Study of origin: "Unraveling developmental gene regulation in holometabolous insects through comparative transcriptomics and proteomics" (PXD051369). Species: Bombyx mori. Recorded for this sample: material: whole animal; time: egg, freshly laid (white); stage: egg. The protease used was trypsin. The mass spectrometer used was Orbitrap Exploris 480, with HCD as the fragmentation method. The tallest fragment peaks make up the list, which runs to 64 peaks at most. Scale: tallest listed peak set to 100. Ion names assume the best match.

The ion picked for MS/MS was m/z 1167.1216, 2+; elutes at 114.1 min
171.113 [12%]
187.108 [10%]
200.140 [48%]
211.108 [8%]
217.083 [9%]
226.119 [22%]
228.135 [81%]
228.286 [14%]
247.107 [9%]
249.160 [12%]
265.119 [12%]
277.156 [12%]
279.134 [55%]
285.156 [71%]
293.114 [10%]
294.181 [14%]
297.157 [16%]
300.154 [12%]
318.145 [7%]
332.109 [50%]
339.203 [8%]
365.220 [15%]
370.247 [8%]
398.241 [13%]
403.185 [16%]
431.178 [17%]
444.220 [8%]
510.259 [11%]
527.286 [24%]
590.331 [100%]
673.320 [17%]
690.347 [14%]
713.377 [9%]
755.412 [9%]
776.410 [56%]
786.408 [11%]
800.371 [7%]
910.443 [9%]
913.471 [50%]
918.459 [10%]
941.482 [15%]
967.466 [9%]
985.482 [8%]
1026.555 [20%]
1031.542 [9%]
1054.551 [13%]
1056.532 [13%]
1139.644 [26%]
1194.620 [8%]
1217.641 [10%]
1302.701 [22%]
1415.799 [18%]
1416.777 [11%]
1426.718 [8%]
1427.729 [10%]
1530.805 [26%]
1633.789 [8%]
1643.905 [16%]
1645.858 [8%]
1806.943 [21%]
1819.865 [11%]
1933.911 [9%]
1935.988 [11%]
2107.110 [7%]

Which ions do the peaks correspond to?
294.181 y2 +FK | 365.220 y3 +A | 590.331 y5 +PQ | 776.410 y6 +W | 913.471 y7 +H | 1026.555 y8 +I | 1139.644 y9 +L | 1302.701 y10 +Y | 1530.805 y12 +DL | 1643.905 y13 +L | 1935.988 y15 +EY | 228.135 b2 +NL | 285.156 b3 +G | 398.241 b4 +L | 527.286 b5 +E | 690.347 b6 +Y | 918.459 b8 +LD | 1031.542 b9 +L | 277.156 y2-17 | 211.108 b2-17 | 510.259 b5-17 | 673.320 b6-17 | 786.408 b7-17 | 200.140 a2 | 370.247 a4 | 171.113 internal LG | 226.119 internal PQ | 265.119 internal EY-28 | 293.114 internal EY | 297.157 internal PQA | 300.154 internal GLE

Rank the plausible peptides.
1. NLGLEYLDLYLIHWPQAFK (confidence 0.99)